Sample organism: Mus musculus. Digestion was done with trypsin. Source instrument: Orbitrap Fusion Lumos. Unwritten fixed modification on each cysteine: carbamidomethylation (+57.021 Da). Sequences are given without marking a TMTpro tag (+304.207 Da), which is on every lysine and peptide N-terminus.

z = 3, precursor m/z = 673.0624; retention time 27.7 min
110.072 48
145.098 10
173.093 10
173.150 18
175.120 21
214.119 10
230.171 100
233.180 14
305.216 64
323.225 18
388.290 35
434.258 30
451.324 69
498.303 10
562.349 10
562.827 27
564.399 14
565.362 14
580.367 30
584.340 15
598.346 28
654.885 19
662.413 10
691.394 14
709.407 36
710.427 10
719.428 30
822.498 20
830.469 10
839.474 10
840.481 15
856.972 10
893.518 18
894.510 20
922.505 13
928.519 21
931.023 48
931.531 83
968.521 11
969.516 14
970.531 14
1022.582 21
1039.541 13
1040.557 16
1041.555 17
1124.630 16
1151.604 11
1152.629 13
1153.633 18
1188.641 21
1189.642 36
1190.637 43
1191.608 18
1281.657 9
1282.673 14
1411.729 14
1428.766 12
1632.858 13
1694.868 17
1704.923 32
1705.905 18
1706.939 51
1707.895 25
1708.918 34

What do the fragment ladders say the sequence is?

The precursor at m/z 673.0624 with charge 3+ has a neutral mass of 2016.165 Da.

y ions read from the C-terminal end; the starting point is water plus a proton (19.018):
y1 451.324: +432.306 = K(+304.21)
y2 580.367: +129.043 = E
y3 709.407: +129.040 = E
y4 822.498: +113.091 = L/I
y5 893.518: +71.020 = A
y7 1151.604: +258.086 = tentatively E + E
Mass difference, last y ion to MH+: 865.57 = a mass that would fit E + K(+304.21), after taking off the terminal +304.21

In the b series, reading runs from the N-terminus and begins at a proton (1.007):
b1 434.258: +433.251 = E with the terminal +304.21
b ion 1124.630: +690.372 = an unassigned stretch

Between the cleavages of b 434.258 and y 1151.604, by the precursor mass: 432.32 = K(+304.21)

These singly charged ions give only part of the sequence: EK[258.086]ALEEK. L stands for leucine or isoleucine, which have the same mass.

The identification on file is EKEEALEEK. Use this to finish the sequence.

The gap of 258.086 is EE, calculated 258.085.
Its calculated mass is 2016.156 Da, and the precursor gives 2016.165.

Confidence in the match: 99%
Peak labels: 305.216 tag ion, 434.258 b1, 451.324 y1, 498.303 b3++, 562.349 y2-H2O, 562.827 b4++, 580.367 y2, 598.346 b5++, 654.885 b6++, 691.394 y3-H2O, 709.407 y3, 822.498 y4, 893.518 y5, 1022.582 y6, 1124.630 b4, 1151.604 y7